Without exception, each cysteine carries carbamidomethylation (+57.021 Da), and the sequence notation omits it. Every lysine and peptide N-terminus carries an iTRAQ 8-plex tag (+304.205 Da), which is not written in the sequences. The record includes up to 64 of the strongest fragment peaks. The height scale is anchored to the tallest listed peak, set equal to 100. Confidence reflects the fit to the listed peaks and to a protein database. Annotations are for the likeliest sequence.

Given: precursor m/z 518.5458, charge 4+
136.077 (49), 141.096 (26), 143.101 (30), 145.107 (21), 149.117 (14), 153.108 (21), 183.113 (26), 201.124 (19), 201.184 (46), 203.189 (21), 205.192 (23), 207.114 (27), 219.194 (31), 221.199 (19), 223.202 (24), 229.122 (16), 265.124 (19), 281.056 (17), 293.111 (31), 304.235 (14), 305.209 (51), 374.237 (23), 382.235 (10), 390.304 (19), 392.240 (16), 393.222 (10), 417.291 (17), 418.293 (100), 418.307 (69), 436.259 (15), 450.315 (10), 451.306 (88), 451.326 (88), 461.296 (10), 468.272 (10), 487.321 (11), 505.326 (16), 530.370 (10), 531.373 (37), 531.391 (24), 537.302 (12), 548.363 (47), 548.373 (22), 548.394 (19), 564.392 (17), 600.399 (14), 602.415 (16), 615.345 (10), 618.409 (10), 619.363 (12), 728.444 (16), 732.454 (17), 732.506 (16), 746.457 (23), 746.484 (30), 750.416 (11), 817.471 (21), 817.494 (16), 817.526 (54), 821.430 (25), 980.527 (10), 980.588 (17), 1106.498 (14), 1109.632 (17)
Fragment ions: 451.33 [y1 +K], 548.37 [y2 +P], 750.42 [y4 +SD], 418.29 [b1 +L], 531.37 [b2 +I], 618.41 [b3 +S], 746.48 [b4 +Q], 817.49 [b5 +A], 980.59 [b6 +Y], 1109.63 [b7 +E], 537.30 [y7-H2O^2], 600.40 [b3-H2O], 390.30 [a1], 136.08 [immonium Y]
Top candidate: LISQAYEVLSDPK
Probability: 0.99
Other possibilities: -
Modifications: only the fixed ones; Molecular formula: C80[13C]14H155N21[15N]2O28; Calculated monoisotopic mass: 2070.1822 Da; Precursor mass error: -13.6 ppm; Matched intensity: 28%; Backbone bonds with an ion: 10 of 12; Species: Felis catus; Measured neutral mass: 2070.154 Da; Order not shown by the fragments: V8-L9, S10-D11

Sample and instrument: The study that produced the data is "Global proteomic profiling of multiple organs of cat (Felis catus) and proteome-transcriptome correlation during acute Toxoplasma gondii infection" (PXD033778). In terms of species, the sample is from Felis catus. Sample details: time: 7 days post-infection. The digestion used trypsin. Run on TripleTOF 5600.